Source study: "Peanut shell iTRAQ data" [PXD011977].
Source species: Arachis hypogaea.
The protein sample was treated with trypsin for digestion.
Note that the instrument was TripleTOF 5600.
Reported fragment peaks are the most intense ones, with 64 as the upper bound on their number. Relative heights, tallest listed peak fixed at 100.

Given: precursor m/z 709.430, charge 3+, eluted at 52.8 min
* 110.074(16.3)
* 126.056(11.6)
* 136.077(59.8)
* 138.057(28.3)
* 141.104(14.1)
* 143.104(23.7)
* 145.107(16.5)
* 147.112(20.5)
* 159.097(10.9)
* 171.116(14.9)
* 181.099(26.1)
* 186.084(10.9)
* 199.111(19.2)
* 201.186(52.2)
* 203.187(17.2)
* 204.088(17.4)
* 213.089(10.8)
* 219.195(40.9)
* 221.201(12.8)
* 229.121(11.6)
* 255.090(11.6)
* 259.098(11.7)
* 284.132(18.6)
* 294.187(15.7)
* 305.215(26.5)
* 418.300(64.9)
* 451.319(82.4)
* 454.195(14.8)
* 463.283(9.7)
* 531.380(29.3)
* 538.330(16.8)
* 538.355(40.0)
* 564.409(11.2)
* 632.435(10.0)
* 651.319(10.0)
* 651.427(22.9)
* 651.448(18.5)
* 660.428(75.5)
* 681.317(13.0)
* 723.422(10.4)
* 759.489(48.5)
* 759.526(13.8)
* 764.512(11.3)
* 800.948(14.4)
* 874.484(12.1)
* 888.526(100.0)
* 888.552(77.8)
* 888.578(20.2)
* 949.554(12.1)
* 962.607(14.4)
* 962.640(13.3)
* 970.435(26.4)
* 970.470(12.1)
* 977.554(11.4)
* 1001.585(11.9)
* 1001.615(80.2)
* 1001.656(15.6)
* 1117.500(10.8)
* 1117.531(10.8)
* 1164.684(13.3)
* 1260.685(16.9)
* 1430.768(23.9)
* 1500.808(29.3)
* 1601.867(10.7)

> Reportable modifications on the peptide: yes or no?
Yes, it carries an iTRAQ 8-plex tag on the N-terminus and an iTRAQ 8-plex tag on K13.

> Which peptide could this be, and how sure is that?
(+304.21)-ILEVELYPTLLSK(+304.21)
P(correct): 0.90

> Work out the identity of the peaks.
y1+ (451.319), y2+ (538.355), y3+ (651.427), y4+ (764.512), y6+ (962.607), b1+ (418.300), b2+ (531.380), b3+ (660.428), b4+ (759.489), b5+ (888.526), b6+ (1001.615), b7+ (1164.684), a3+ (632.435), immonium Y (136.077)

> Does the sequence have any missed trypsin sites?
It has none.

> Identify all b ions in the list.
b1, b2, b3, b4, b5, b6 and b7.

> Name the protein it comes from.
Pro-apoptotic serine protease NMA111 (Ahy_A03g011350, A0A445DQH7), residues 869 to 881 (not unique: other genes encoding it, 1).